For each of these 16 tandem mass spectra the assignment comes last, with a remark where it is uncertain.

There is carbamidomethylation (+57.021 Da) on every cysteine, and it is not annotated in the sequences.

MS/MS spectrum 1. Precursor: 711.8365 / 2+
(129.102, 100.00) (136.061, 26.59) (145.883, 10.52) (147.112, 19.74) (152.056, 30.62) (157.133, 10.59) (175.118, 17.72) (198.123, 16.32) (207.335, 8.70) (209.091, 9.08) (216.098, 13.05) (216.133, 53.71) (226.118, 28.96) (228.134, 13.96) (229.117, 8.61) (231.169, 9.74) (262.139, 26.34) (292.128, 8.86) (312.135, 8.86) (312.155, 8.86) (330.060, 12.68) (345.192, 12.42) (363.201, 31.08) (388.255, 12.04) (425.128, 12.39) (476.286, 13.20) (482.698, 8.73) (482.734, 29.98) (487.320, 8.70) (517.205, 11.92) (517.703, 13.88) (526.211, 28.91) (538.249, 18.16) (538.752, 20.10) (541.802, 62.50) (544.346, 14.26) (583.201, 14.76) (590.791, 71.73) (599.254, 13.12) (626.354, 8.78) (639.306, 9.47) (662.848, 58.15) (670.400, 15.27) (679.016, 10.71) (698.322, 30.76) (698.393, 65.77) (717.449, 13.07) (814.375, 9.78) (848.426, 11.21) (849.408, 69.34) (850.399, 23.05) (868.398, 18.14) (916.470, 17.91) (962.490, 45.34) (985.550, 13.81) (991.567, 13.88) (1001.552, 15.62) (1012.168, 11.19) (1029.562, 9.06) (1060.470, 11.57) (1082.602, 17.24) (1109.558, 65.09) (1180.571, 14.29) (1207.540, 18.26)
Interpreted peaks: none
Putative IDs: no peptide assigned

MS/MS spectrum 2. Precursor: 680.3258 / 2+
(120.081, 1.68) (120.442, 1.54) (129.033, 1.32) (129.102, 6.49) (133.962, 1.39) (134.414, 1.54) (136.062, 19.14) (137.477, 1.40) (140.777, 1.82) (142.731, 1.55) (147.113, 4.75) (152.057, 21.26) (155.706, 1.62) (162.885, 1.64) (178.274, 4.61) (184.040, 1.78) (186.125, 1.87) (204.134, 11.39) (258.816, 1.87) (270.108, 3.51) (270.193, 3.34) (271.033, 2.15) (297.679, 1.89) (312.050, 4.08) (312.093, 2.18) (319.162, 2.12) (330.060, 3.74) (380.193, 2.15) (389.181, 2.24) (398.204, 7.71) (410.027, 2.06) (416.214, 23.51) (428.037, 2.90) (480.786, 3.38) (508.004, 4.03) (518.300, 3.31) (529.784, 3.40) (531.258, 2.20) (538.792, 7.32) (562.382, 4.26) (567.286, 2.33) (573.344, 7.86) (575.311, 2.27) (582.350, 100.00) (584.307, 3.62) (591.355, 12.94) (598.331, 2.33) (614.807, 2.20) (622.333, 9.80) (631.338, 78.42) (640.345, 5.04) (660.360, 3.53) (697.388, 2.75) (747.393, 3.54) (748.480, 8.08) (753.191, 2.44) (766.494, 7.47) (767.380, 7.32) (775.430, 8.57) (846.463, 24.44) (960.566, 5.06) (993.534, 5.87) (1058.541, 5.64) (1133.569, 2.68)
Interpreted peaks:
147.113  y1+
204.134  y2+
319.162  y3+
416.214  y4+
270.193  b2+
129.102  y1-H2O+
186.125  y2-H2O+
398.204  y4-H2O+
584.307  y6-H3PO4+
697.388  y7-H3PO4+
389.181  y7-H2O++
660.360  b5-H2O+
747.393  b6-H3PO4+
846.463  b7-H3PO4+
1058.541  b9-H3PO4+
631.338  p-H3PO4++
270.108  internal PDG
Putative IDs:
1. RLS(ph)KIS(ph)VPDGK [almost certain]

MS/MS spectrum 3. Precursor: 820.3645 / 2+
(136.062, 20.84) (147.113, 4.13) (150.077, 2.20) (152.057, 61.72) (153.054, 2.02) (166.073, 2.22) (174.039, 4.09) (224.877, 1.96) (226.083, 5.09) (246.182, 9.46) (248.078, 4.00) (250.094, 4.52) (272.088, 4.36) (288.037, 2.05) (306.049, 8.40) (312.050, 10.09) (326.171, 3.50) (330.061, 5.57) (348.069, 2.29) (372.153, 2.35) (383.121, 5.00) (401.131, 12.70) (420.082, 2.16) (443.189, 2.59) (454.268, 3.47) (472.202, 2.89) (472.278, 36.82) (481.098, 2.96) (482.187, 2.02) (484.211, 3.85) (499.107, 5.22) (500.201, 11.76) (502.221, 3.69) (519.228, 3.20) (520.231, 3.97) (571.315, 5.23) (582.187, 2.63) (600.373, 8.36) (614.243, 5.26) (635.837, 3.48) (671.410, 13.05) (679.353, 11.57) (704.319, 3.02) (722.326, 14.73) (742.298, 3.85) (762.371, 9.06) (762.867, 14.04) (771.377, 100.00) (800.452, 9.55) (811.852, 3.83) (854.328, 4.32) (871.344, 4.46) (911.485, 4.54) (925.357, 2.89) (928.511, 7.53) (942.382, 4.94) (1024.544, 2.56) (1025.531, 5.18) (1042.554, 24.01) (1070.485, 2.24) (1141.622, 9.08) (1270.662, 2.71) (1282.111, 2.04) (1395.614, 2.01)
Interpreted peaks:
147.113  y1+
246.182  y2+
472.278  y4+
600.373  y5+
671.410  y6+
800.452  y7+
928.511  y8+
1042.554  y9+
1141.622  y10+
571.315  y10++
1270.662  y11+
635.837  y11++
679.353  y12++
499.107  b4+
454.268  y4-H2O+
911.485  y8-NH3+
1024.544  y9-H2O+
1025.531  y9-NH3+
272.088  b3-H3PO4+
401.131  b4-H3PO4+
481.098  b4-H2O+
500.201  b5-H3PO4+
614.243  b6-H3PO4+
742.298  b7-H3PO4+
871.344  b8-H3PO4+
942.382  b9-H3PO4+
1070.485  b10-H3PO4+
771.377  p-H3PO4++
811.852  p-NH3++
326.171  internal PEV
372.153  internal NQE
443.189  internal NQEA
Putative IDs:
1. S(ph)DSEVNQEAKPEVK [almost certain]

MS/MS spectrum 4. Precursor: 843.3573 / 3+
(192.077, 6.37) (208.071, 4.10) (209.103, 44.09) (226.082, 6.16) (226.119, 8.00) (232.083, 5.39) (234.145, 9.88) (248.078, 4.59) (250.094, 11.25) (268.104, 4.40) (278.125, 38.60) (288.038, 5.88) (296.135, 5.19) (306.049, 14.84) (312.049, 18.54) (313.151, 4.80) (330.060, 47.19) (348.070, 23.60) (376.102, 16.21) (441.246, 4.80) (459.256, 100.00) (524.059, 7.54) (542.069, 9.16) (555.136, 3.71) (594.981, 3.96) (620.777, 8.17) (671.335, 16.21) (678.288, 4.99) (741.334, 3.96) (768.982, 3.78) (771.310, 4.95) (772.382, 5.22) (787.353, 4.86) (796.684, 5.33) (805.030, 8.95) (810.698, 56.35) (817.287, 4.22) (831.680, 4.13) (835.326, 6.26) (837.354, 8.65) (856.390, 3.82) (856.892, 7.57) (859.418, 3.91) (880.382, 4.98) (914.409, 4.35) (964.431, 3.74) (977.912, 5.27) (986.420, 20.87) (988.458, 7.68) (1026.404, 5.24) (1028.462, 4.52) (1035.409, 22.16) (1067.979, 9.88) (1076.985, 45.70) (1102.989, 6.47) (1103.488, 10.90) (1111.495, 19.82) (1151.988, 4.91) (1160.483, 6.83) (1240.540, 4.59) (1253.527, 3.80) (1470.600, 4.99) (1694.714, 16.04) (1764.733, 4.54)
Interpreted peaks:
234.145  y2+
459.256  y4+
671.335  y6+
772.382  y7+
859.418  y8+
988.458  y9+
1103.488  y10+
1240.540  y11+
620.777  y11++
678.288  y12++
1470.600  y13+
856.390  y15++
964.431  y17++
1028.462  y18++
1076.985  y19++
1160.483  y20++
209.103  b2+
376.102  b3+
817.287  b7+
835.326  b14++
1035.409  b18++
441.246  y4-H2O+
1067.979  y19-H2O++
1111.495  y20-H3PO4++
278.125  b3-H3PO4+
880.382  b16-H3PO4++
986.420  b18-H3PO4++
1026.404  b18-H2O++
810.698  p-H3PO4+++
837.354  p-H2O+++
226.119  internal PQ
313.151  internal PQS
856.892  y15++ 13C
Putative IDs:
1. AHS(ph)PQTDLKDDHDESTPDPQSK [almost certain]

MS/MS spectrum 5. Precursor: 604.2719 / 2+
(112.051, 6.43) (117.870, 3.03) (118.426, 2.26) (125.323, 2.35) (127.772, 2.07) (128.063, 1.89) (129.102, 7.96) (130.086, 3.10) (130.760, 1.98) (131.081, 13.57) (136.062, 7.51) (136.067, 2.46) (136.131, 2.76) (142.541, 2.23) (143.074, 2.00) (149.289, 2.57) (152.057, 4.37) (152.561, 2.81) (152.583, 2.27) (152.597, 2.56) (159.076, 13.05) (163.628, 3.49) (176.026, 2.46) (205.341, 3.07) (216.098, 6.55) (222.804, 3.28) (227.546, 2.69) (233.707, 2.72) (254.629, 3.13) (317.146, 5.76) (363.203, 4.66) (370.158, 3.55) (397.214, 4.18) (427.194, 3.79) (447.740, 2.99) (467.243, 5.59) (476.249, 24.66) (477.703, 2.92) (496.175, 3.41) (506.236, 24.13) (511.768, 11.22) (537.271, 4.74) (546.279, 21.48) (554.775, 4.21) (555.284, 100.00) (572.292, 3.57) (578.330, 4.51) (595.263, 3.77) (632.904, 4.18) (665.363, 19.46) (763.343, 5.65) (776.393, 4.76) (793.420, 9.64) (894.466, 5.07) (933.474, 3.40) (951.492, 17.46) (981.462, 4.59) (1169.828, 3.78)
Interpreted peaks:
763.343  y6+
159.076  b2+
216.098  b3+
317.146  b4+
129.102  y1-H2O+
130.086  y1-NH3+
363.203  y3-H3PO4+
578.330  y5-H3PO4+
665.363  y6-H3PO4+
793.420  y7-H3PO4+
397.214  y7-H3PO4++
447.740  y8-H3PO4++
951.492  y9-H3PO4+
476.249  y9-H3PO4++
511.768  y10-H3PO4++
427.194  b5-H2O+
131.081  a2+
555.284  p-H3PO4++
595.263  p-H2O++
Putative IDs:
1. SAGTQSSKFS(ph)K [about even]
2. SAGTQSS(ph)KFSK [less likely]
3. SAGTQS(ph)SKFSK [less likely]
Too few site-determining ions to place the modification firmly.

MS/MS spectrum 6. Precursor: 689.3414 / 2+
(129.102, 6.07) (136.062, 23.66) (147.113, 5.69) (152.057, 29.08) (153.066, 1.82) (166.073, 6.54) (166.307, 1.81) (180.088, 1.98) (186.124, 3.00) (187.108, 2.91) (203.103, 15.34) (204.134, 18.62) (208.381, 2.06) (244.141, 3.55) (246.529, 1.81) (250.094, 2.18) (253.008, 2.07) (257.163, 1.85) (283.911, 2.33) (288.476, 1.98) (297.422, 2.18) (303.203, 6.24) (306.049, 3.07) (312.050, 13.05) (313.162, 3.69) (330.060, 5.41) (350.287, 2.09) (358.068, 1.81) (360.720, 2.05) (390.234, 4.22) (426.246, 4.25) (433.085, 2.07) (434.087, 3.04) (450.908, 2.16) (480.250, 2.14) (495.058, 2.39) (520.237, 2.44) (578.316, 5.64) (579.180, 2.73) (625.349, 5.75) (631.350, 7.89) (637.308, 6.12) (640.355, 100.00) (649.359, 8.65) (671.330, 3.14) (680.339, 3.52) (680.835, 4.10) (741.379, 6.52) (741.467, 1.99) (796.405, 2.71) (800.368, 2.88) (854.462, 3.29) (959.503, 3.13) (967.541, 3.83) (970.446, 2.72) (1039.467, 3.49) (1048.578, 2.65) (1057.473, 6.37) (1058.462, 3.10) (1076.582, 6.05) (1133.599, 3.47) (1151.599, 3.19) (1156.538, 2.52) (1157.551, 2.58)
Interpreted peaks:
147.113  y1+
204.134  y2+
303.203  y3+
390.234  y4+
578.316  y6+
741.379  y7+
854.462  y8+
967.541  y9+
244.141  b2+
637.308  b5+
800.368  b6+
129.102  y1-H2O+
186.124  y2-H2O+
187.108  y2-NH3+
313.162  b3-H3PO4+
426.246  b4-H3PO4+
970.446  b8-H2O+
1057.473  b9-H2O+
1058.462  b9-NH3+
1076.582  b10-H3PO4+
1156.538  b10-H2O+
1133.599  b11-H3PO4+
640.355  p-H3PO4++
680.339  p-H2O++
680.835  p-NH3++
1157.551  b10-H2O+ 13C
Putative IDs:
1. RSS(ph)IIYSTSVGK [highly likely]
2. RS(ph)SIIYSTSVGK [less likely]
Too few site-determining ions to place the modification firmly.

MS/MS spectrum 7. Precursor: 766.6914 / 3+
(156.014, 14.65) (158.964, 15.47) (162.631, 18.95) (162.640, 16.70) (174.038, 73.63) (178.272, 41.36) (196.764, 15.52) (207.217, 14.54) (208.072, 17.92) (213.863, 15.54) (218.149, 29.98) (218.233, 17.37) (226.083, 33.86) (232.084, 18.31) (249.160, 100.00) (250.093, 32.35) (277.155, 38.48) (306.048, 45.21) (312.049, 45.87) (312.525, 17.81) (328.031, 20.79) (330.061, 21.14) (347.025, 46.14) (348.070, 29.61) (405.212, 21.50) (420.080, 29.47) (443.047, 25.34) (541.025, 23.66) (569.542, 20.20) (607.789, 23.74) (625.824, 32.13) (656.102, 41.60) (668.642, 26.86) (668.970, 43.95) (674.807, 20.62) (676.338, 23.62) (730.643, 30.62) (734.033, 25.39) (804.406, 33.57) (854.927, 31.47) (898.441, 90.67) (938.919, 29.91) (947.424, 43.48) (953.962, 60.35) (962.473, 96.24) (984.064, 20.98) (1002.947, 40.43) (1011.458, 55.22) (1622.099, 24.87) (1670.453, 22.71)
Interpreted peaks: none
Putative IDs: no confident match

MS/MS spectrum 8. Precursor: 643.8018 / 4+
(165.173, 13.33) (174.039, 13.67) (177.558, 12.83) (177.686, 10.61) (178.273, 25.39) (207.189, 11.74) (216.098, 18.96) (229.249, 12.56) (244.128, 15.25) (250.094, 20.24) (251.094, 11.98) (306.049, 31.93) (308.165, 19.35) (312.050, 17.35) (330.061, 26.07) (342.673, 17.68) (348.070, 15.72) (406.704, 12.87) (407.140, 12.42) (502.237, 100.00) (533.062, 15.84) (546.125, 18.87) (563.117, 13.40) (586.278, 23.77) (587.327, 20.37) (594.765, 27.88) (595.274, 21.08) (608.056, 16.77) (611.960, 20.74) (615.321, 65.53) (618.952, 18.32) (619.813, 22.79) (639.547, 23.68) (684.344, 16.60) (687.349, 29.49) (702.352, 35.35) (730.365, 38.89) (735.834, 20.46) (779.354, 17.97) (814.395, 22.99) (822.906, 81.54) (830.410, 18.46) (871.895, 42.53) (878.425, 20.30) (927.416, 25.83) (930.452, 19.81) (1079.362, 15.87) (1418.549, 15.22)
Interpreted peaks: none
Putative IDs: no confident match

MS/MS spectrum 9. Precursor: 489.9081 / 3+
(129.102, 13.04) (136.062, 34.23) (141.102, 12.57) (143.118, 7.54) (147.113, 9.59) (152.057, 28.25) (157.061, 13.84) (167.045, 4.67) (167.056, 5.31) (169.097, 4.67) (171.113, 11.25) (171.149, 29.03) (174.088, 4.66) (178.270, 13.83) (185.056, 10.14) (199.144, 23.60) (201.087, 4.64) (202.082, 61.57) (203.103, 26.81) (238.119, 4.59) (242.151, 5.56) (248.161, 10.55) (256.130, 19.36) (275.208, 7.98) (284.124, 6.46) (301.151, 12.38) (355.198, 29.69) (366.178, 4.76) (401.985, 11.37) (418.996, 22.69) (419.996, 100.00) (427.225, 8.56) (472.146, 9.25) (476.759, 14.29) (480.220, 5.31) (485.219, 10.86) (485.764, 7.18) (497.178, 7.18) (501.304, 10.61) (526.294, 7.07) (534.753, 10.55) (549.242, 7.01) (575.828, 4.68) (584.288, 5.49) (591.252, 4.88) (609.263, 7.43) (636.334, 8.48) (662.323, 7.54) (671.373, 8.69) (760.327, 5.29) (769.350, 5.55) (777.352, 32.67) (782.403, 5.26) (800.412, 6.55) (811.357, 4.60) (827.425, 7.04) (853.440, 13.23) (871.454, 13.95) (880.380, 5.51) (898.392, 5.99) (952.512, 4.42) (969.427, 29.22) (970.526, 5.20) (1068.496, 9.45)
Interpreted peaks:
147.113  y1+
275.208  y2+
501.304  y4+
769.350  y6+
898.392  y7+
969.427  y8+
485.219  y8++
1068.496  y9+
534.753  y9++
584.288  y10++
202.082  b2+
301.151  b3+
800.412  b8+
129.102  y1-H2O+
242.151  y4-H2O++
671.373  y6-H3PO4+
880.380  y7-H2O+
871.454  y8-H3PO4+
970.526  y9-H3PO4+
485.764  y9-H3PO4++
185.056  b2-NH3+
284.124  b3-NH3+
782.403  b8-H2O+
174.088  a2+
355.198  internal PEK
Putative IDs:
1. SNVVVAETS(ph)PEKK [more likely than not]
2. SNVVVAET(ph)SPEKK [less likely]
Too few site-determining ions to place the modification firmly.

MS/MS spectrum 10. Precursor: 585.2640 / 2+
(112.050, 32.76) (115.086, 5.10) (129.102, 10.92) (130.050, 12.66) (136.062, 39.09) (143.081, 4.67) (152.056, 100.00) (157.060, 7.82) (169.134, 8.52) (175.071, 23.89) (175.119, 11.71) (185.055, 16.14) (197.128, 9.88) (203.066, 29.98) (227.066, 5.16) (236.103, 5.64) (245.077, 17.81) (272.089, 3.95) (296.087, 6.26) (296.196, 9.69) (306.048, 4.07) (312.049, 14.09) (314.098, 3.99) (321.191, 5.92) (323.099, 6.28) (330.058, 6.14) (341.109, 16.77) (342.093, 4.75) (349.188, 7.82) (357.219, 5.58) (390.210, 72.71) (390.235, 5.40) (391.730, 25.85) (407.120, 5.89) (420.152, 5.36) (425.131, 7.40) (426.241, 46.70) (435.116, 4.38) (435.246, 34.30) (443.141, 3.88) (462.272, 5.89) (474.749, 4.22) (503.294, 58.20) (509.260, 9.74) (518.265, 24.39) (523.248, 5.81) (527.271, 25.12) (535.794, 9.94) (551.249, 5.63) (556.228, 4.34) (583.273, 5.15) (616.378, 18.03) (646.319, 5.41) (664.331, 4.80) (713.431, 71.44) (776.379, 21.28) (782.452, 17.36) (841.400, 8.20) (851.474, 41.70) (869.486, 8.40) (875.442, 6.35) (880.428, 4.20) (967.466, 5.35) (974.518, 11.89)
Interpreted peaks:
175.119  y1+
390.210  y3+
503.294  y4+
616.378  y5+
713.431  y6+
357.219  y6++
880.428  y7+
967.466  y8+
203.066  b2+
782.452  y7-H3PO4+
391.730  y7-H3PO4++
869.486  y8-H3PO4+
435.246  y8-H3PO4++
185.055  b2-H2O+
272.089  b3-H2O+
175.071  a2+
Putative IDs:
1. DSSS(ph)PIISQR [almost certain]

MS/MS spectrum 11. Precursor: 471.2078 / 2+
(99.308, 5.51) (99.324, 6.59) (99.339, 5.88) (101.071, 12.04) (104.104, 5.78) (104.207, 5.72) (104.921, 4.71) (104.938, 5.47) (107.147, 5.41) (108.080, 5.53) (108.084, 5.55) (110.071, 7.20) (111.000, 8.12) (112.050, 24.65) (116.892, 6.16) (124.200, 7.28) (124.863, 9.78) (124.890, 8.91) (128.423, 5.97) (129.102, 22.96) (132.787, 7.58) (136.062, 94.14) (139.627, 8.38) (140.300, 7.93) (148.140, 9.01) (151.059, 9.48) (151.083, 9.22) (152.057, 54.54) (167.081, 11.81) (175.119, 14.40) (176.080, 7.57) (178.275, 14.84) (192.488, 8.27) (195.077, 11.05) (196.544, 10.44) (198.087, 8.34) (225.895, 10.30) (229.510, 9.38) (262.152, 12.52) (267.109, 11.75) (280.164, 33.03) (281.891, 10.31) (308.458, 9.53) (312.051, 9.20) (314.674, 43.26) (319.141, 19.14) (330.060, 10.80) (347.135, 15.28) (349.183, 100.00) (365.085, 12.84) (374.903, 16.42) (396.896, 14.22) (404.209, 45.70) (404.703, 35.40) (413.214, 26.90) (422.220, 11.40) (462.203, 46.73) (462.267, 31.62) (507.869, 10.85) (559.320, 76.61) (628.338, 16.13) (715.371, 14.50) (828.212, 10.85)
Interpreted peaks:
175.119  y1+
262.152  y2+
349.183  y3+
462.267  y4+
559.320  y5+
280.164  y5++
628.338  y6-H3PO4+
314.674  y6-H3PO4++
715.371  y7-H3PO4+
198.087  b2-H2O+
365.085  b3-H2O+
101.071  a1+
422.220  p-H3PO4++
462.203  p-H2O++
Putative IDs:
1. QSS(ph)PLSSR [highly likely]
2. QS(ph)SPLSSR [less likely]
Too few site-determining ions to place the modification firmly.

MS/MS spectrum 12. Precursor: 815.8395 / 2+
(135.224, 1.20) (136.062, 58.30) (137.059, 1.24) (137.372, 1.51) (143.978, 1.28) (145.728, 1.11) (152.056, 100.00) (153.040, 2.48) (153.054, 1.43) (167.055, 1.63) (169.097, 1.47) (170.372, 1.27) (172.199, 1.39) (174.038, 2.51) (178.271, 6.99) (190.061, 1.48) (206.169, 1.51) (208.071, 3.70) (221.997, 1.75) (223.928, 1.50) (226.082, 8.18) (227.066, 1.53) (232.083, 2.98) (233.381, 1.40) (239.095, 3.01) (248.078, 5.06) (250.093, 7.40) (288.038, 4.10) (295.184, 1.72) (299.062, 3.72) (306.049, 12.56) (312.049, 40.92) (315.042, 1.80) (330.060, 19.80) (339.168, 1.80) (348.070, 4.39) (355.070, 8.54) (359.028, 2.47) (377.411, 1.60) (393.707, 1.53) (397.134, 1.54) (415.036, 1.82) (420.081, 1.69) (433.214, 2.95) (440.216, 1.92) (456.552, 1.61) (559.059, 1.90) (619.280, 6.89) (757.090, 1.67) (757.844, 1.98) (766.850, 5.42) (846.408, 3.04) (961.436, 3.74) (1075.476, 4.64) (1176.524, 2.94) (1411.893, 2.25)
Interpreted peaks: none
Putative IDs: no confident match

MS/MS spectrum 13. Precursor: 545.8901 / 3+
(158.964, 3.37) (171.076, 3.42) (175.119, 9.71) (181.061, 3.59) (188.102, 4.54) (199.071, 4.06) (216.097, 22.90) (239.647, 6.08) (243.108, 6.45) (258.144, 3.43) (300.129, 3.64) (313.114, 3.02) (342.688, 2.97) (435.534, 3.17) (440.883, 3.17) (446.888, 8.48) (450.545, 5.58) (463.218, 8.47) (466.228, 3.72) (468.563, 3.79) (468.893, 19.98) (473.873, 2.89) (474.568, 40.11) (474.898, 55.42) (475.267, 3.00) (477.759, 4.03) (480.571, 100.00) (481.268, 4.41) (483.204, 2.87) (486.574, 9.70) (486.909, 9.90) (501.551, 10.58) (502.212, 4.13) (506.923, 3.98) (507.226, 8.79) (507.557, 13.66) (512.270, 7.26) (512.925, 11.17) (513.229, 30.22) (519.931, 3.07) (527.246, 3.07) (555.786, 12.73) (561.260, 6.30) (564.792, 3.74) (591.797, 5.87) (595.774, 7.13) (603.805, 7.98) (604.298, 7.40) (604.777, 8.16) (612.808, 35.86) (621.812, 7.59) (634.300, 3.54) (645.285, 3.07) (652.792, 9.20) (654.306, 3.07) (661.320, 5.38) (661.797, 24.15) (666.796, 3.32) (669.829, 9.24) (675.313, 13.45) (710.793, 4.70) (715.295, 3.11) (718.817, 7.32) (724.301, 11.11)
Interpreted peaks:
175.119  y1+
239.647  y3++
645.285  y4+
216.097  b2+
342.688  y5-H3PO4++
477.759  y7-H3PO4++
561.260  y8-H3PO4++
604.777  y9-H3PO4++
661.797  y10-H3PO4++
718.817  y11-H3PO4++
199.071  b2-NH3+
313.114  b3-NH3+
188.102  a2+
513.229  p-H3PO4+++
Putative IDs:
1. TNNSS(ph)NRHS(ph)FRR [highly likely]
2. TNNS(ph)SNRHS(ph)FRR [less likely]
Too few site-determining ions to place the modification firmly.

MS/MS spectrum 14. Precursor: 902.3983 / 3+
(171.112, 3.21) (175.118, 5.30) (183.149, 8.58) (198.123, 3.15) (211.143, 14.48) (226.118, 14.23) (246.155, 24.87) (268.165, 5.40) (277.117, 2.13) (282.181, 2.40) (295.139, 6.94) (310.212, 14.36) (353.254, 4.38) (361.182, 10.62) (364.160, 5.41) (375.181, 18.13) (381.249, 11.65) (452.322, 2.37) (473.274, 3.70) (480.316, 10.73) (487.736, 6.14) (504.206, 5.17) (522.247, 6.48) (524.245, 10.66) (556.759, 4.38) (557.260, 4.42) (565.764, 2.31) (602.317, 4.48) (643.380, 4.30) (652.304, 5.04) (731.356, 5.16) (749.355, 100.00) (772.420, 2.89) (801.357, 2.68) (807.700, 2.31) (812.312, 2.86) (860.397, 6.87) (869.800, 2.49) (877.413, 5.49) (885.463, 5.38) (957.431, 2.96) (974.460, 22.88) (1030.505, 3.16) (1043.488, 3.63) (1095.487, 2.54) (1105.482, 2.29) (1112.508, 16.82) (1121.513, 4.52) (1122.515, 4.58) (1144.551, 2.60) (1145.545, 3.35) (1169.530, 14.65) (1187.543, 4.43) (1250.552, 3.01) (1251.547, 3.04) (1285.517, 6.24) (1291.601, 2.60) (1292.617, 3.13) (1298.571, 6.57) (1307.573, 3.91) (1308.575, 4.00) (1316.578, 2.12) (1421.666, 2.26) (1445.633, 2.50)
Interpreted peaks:
175.118  y1+
246.155  y2+
361.182  y3+
524.245  y4+
652.304  y5+
749.355  y6+
375.181  y6++
877.413  y7+
974.460  y8+
487.736  y8++
1285.517  y11+
171.112  b2+
268.165  b3+
381.249  b4+
480.316  b5+
643.380  b6+
772.420  b7+
1030.505  b9+
1144.551  b10+
957.431  y8-NH3+
1043.488  y9-H3PO4+
522.247  y9-H3PO4++
565.764  y10-H3PO4++
1187.543  y11-H3PO4+
1316.578  y12-H3PO4+
353.254  a4+
452.322  a5+
183.149  internal PL-CO
198.123  internal PQ-CO
211.143  internal PL
226.118  internal PQ
277.117  internal FE
282.181  internal APL
310.212  internal PLV
473.274  internal PLVY
504.206  internal PQYD
602.317  internal PLVYE
731.356  internal PLVYEE
1145.545  b10+ 13C
Putative IDs:
1. VAPLVYEEENFEGSS(ph)PQPQYDAR [highly likely]

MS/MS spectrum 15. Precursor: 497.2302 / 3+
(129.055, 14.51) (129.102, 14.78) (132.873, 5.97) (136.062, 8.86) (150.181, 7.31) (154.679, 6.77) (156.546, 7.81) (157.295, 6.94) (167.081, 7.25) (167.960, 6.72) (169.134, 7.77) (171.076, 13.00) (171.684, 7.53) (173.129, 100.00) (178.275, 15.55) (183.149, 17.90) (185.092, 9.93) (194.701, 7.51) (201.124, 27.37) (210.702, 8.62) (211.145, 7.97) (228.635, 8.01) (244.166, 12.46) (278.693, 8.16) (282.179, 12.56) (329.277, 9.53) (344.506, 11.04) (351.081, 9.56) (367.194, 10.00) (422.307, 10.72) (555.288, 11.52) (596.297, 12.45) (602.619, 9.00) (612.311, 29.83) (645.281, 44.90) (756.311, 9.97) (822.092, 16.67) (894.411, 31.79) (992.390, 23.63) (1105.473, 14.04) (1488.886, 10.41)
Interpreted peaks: none
Putative IDs: no peptide assigned

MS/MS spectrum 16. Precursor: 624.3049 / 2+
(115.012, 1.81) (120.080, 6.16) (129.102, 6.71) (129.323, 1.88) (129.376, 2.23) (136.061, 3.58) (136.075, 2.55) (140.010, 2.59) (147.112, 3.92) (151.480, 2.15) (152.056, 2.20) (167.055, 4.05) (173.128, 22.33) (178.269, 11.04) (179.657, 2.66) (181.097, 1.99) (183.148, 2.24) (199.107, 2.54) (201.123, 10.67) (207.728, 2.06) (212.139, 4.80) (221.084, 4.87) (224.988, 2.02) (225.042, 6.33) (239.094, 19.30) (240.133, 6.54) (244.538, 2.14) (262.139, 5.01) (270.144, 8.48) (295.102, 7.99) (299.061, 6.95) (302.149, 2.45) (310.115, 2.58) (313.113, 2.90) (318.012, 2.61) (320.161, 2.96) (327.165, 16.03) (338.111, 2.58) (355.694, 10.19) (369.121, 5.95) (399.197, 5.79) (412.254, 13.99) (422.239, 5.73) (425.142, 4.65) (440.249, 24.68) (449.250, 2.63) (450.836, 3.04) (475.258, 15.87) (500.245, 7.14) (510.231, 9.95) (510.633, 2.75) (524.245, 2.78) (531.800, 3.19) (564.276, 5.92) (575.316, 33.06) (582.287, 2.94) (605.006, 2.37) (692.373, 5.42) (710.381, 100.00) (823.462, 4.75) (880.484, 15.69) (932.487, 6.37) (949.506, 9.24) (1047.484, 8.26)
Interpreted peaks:
147.112  y1+
262.139  y2+
399.197  y3+
500.245  y4+
710.381  y6+
355.694  y6++
823.462  y7+
880.484  y8+
1047.484  y9+
524.245  y9++
201.123  b2+
425.142  b4+
129.102  y1-H2O+
692.373  y6-H2O+
949.506  y9-H3PO4+
475.258  y9-H3PO4++
531.800  y10-H3PO4++
270.144  b3-H3PO4+
327.165  b4-H3PO4+
440.249  b5-H3PO4+
173.128  a2+
575.316  p-H3PO4++
338.111  internal LS(ph)G
449.250  internal PLTH
564.276  internal PLTHD
Putative IDs:
1. SLS(ph)GLPLTHDK [almost certain]

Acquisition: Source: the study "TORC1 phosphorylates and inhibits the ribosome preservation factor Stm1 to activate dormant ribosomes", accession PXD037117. The study covers Saccharomyces cerevisiae and Homo sapiens. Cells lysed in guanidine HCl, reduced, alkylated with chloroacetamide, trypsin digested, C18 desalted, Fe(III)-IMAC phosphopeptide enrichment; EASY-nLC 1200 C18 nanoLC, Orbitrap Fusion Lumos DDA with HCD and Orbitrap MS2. The measurements were made on Orbitrap Fusion Lumos.